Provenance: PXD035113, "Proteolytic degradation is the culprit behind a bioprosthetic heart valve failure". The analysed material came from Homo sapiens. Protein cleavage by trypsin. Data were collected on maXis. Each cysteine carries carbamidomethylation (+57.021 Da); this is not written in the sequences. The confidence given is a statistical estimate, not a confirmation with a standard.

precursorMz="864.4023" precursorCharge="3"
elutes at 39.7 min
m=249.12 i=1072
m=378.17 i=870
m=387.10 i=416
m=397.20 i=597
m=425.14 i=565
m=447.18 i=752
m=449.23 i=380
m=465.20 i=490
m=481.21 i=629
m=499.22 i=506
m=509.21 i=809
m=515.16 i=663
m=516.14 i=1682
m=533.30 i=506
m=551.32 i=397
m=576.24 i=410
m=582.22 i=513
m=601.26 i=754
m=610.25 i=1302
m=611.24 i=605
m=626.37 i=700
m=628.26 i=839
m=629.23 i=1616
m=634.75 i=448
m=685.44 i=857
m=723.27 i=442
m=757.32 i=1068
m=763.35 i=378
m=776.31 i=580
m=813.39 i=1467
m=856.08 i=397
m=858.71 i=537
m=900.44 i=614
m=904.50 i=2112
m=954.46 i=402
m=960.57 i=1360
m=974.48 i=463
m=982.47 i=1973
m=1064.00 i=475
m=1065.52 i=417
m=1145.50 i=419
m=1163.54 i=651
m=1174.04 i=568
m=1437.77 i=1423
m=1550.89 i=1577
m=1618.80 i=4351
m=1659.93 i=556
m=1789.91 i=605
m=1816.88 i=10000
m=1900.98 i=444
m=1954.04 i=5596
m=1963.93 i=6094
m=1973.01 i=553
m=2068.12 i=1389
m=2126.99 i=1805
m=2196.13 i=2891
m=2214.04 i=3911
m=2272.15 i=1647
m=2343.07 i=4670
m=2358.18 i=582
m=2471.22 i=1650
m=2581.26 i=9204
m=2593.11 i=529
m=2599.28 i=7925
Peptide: TFESYFPTPAALCEGLWSHSYK (0.90)
Formula: C121H167N27O35S | Precursor error: +0.5 ppm | Cleavages seen: 6 of 21 | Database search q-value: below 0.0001 | From protein: Folate receptor beta (FOLR2, P14207) | Species: Homo sapiens
What each peak is:
| m/z | ion |
|---|---|
| 397.20 | y3+ |
| 1816.88 | y16+ |
| 1963.93 | y17+ |
| 982.47 | y17++ |
| 2126.99 | y18+ |
| 1064.00 | y18++ |
| 2214.04 | y19+ |
| 2343.07 | y20+ |
| 249.12 | b2+ |
| 378.17 | b3+ |
| 465.20 | b4+ |
| 628.26 | b5+ |
| 900.44 | y16-NH3++ |
| 1163.54 | y20-NH3++ |
| 447.18 | b4-H2O+ |
| 610.25 | b5-H2O+ |
| 757.32 | b6-H2O+ |
| 858.71 | precursor-NH3+++ |
| 551.32 | int PTPAAL |